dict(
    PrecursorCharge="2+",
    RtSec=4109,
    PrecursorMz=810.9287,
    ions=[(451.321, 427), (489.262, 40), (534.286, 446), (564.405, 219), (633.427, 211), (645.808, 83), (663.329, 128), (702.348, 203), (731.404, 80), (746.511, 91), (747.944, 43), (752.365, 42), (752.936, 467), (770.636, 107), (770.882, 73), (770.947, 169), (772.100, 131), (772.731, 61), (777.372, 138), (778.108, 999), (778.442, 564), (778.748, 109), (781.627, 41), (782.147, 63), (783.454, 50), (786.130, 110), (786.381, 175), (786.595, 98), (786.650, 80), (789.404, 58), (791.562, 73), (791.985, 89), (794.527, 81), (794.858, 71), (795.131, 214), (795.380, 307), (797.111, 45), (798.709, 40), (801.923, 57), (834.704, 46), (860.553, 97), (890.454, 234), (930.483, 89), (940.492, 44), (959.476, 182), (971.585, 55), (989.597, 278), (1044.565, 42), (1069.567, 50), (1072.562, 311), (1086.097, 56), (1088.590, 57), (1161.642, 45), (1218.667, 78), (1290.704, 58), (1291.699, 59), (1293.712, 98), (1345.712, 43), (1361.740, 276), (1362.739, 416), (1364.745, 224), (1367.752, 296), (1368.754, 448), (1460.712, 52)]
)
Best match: (+304.21)-GGDENIS(+79.97)LK(+304.21)
P(correct): 0.99
Alternatives: none close
Chemical formula: C54[13C]14H116N13[15N]4O25P
Monoisotopic mass: 1619.8417 Da
Intensity explained: 30%
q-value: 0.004
Protein match: RNA-binding protein, putative (PF3D7_1004400, Q8IJZ3)
Protein's organism: Plasmodium falciparum
Precursor neutral mass: 1619.843 Da
Order not shown by the fragments: G1-D3
Matched peaks:
451.32  y1
564.41  y2
731.40  y3
534.29  b3
663.33  b4
777.37  b5
890.45  b6
633.43  y3-H3PO4
746.51  y4-H3PO4
860.55  y5-H3PO4
989.60  y6-H3PO4
1069.57  y6-H2O
1161.64  y8-H3PO4
959.48  b7-H3PO4
1072.56  b8-H3PO4
801.92  precursor-H2O++

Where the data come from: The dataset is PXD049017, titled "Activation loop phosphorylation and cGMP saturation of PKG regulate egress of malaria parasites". Sample from Plasmodium falciparum 3D7. Recorded for this sample: strain: 3D7; material: schizonts; treatment: compound 2 for 2 h then washout for 15 min; extract: phosphopeptides (SMOAC TiO2 and Fe-NTA), high pH reversed-phase fraction; tmt mix: PKG-GFP control, pkg T695A and pkg T695E lines (rapamycin treated), 3 biological x 2 technical replicates; fraction: 4. Protease for the digest: trypsin. Spectra were acquired by CID fragmentation; the instrument was Orbitrap Eclipse.